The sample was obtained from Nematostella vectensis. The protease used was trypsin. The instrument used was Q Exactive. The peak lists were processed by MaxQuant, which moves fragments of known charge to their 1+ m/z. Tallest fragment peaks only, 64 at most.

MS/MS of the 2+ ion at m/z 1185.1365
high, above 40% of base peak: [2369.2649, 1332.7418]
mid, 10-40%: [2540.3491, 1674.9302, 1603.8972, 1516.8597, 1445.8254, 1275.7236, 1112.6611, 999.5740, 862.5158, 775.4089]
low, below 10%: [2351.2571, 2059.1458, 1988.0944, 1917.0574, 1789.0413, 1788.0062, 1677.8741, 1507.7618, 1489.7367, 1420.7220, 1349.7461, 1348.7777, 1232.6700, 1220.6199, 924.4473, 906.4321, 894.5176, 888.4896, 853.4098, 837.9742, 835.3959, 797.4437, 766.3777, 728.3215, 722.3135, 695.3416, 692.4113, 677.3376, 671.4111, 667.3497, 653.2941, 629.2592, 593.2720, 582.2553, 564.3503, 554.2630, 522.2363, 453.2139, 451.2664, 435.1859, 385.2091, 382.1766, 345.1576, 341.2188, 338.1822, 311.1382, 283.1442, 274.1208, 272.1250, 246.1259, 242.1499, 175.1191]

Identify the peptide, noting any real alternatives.
FYAAEIASAIGYLHGLQIIYR
Estimated confidence: almost certain, 99%
Alternatives: nothing close

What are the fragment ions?
175.1191  y1
242.1499  LQ internal
272.1250  AAE internal
283.1442  a2
311.1382  b2
338.1822  y2
382.1766  b3
385.2091  AAEI internal
435.1859  YAAE internal
451.2664  y3
453.2139  b4
554.2630  a5
564.3503  y4
582.2553  b5
667.3497  a6
692.4113  y5
695.3416  b6
766.3777  b7
835.3959  b8-18
837.9742  y15^2
853.4098  b8
862.5158  y7
894.5176  y16^2
906.4321  b9-18
924.4473  b9
999.5740  y8
1112.6611  y9
1275.7236  y10
1332.7418  y11
1445.8254  y12
1489.7367  b14-18
1507.7618  b14
1516.8597  y13
1603.8972  y14
1674.9302  y15
1677.8741  b16
1788.0062  y16
1917.0574  y17
1988.0944  y18
2059.1458  y19
2369.2649  prec

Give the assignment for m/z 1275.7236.
m/z 1275.7236 corresponds to y10, i.e. the last 10 residues (YLHGLQIIYR), charge 1+.

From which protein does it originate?
Uncharacterized protein (NEMVEDRAFT_v1g115630, A7SEW2), residues 177 to 197.